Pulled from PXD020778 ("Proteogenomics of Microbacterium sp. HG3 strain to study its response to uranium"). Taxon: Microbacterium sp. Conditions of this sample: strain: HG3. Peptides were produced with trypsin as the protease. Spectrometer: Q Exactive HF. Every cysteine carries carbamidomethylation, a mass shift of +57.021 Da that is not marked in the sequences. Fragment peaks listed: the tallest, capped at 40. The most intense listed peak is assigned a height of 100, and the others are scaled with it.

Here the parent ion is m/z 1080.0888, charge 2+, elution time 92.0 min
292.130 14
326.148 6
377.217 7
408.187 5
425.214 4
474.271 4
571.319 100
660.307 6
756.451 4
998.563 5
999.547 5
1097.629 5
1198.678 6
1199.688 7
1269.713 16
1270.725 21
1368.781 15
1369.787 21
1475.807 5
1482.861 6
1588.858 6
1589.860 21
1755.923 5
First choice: YAGLGDTIVATVKDAIPGGNVK - very likely
Molecular formula: C96H159N25O31
Explained intensity: 78%
Bond coverage: 8 of 21
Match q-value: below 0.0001
Protein: 50S ribosomal protein L14 (rplN, A0ACD4B3V3)
Protein positions: 32-53
Measured neutral mass: 2158.163 Da
Residues the ladder does not order: Y1-G3, L4-I8, K13-I16, G18-K22
Fragment annotation:
m/z 292.13: b3
m/z 326.15: int(PGGN)
m/z 425.21: int(PGGNV)
m/z 474.27: y5
m/z 571.32: y6
m/z 998.56: y10
m/z 1097.63: y11
m/z 1198.68: y12
m/z 1199.69: y12 iso1
m/z 1269.71: y13
m/z 1270.73: y13 iso1
m/z 1368.78: y14
m/z 1369.79: y14 iso1
m/z 1588.86: b16